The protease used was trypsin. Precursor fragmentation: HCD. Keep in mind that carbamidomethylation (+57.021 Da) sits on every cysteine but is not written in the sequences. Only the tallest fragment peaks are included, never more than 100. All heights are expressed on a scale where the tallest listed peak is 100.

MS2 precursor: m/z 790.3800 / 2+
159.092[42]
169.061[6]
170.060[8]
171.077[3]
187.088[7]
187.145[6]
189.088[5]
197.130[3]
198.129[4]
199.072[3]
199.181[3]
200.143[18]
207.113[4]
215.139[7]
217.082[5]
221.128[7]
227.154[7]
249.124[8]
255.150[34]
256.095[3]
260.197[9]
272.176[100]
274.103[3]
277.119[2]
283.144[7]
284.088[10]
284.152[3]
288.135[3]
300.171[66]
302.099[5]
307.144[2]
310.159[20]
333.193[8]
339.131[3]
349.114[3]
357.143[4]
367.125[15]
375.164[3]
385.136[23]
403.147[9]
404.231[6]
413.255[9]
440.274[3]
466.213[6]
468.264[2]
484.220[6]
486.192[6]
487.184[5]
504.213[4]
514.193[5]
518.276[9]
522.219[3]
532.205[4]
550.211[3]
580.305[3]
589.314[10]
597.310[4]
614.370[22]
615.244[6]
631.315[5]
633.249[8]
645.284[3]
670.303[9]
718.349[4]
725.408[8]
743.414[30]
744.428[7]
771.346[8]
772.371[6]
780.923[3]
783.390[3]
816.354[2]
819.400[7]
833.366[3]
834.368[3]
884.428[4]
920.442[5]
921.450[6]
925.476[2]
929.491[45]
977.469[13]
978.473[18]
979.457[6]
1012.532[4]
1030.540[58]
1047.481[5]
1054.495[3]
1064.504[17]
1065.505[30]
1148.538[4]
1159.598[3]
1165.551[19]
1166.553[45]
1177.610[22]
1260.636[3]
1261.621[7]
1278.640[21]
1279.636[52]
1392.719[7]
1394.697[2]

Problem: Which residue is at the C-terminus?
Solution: Lysine (K)

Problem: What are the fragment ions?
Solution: 159.092 imm W | 169.061 b2-18 | 260.197 y2 | 274.103 a3 | 284.088 b3-18 | 302.099 b3 | 385.136 b4-18 | 403.147 b4 | 522.219 a5 | 532.205 b5-18 | 550.211 b5 | 580.305 y7-18(2+) | 589.314 y7(2+) | 597.310 int. EK(+226.08)I | 614.370 y3 | 631.315 y8-17(2+) | 633.249 b6-18 | 670.303 int. WEK(+226.08) | 725.408 y4-18 | 743.414 y4 | 771.346 int. TWEK(+226.08) | 783.390 int. WEK(+226.08)I | 929.491 y5 | 1012.532 y6-18 | 1030.540 y6 | 1159.598 y7-18 | 1177.610 y7 | 1260.636 y8-18 | 1261.621 y8-17

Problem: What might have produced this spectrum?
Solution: EGDTFTWEK(+226.08)IK - 0.85

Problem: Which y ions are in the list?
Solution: y2, y3, y4, y5, y6 and y7.

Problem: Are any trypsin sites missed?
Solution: None present.

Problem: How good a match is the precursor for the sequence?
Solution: Calc. m/z 790.3767, error +4.2 ppm.

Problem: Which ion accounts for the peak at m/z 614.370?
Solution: m/z 614.370: y3, the last 3 residues (KIK), charge 1+.